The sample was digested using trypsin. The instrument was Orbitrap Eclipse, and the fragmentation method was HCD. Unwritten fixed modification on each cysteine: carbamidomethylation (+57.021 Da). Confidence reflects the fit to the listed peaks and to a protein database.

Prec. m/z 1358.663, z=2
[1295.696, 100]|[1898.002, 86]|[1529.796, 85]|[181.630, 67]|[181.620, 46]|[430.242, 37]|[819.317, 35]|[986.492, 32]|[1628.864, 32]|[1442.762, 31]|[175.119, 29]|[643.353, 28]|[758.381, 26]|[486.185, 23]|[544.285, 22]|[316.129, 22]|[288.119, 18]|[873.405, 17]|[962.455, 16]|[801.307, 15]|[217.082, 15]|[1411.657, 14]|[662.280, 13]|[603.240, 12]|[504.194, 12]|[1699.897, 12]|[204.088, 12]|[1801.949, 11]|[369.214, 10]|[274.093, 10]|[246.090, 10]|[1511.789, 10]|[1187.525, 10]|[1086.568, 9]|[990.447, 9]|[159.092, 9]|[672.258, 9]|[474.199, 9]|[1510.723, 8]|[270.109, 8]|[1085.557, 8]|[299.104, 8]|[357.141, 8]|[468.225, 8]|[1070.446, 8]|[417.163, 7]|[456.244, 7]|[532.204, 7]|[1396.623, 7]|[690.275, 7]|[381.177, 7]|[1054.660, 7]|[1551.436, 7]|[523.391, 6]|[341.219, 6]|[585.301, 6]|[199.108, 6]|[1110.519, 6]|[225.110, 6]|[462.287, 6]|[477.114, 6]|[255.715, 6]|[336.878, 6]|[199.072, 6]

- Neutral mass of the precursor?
  Mass (neutral) 2715.311 Da, computed as (m/z − 1.00728) × 2.

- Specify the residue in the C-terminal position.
  R = arginine.

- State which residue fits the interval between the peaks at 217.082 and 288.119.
  The gap is 71.037, which matches alanine (A), residue mass 71.037.

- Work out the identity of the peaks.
  m/z 175.119: y(1) +R
m/z 430.242: y(4) +PSA
m/z 544.285: y(5) +N
m/z 643.353: y(6) +V
m/z 758.381: y(7) +D
m/z 873.405: y(8) +D
m/z 986.492: y(9) +L
m/z 1085.557: y(10) +V
m/z 1295.696: y(12) +PL
m/z 1442.762: y(13) +F
m/z 1529.796: y(14) +S
m/z 1628.864: y(15) +V
m/z 1699.897: y(16) +A
m/z 1898.002: y(18) +PT
m/z 217.082: b(2) +SE
m/z 288.119: b(3) +A
m/z 504.194: b(5) +SE
m/z 690.275: b(6) +W
m/z 819.317: b(7) +E
m/z 1187.525: b(11)
m/z 1511.789: y(14)-18
m/z 199.072: b(2)-18
m/z 270.109: b(3)-18
m/z 357.141: b(4)-18
m/z 486.185: b(5)-18
m/z 672.258: b(6)-18
m/z 801.307: b(7)-18
m/z 1070.446: b(10)-18
m/z 662.280: a(6)
m/z 199.108: internal PT
m/z 316.129: internal EW
m/z 369.214: internal PTAV
m/z 417.163: internal EASE
m/z 456.244: internal PTAVS
m/z 474.199: internal ASEW
m/z 532.204: internal SEWE
m/z 159.092: Imm-W
m/z 1086.568: y(10)+i

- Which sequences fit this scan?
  {"SEASEWEPTAVSFPLVLDDVNPSAR": "99%"}

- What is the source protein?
  Discoidin domain-containing receptor 2 (Ddr2, G3HQK4), residues 308 to 332; it is shared, with other genes numbering 1.

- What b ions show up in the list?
  b2, b3, b5, b6, b7 and b11.

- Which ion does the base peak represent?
  m/z 1295.696, ion y(12), the last 12 residues (PLVLDDVNPSAR), charge 1+.

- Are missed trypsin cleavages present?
  None.